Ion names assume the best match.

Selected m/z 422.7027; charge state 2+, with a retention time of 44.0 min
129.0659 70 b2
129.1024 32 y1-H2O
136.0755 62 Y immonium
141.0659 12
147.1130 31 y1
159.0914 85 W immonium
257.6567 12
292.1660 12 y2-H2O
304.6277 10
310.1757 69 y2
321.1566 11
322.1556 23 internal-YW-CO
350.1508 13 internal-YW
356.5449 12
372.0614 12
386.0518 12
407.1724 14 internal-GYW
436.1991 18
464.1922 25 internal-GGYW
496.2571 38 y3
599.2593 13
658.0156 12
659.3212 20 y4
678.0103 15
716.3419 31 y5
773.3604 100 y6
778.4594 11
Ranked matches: {"AGGYWYK": "99%"}
Calculated mass: 843.3915 Da
Precursor mass error: -0.8 ppm
Bonds covered: 6 of 6
Organism: Trichoplusia ni
Observed mass: 843.391 Da
Order taken from the database: none

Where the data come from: The sample originates from Trichoplusia ni. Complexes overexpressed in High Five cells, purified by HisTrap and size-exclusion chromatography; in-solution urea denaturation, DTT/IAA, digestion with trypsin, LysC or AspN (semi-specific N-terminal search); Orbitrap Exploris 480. Recorded for this sample: strain: High Five cells; material: purified recombinant human UBR4/KCMF1/CALM1 complex with copurified insect proteins; extract: HisTrap affinity and size-exclusion purification. The protease here was trypsin. Setup: Orbitrap Exploris 480, HCD.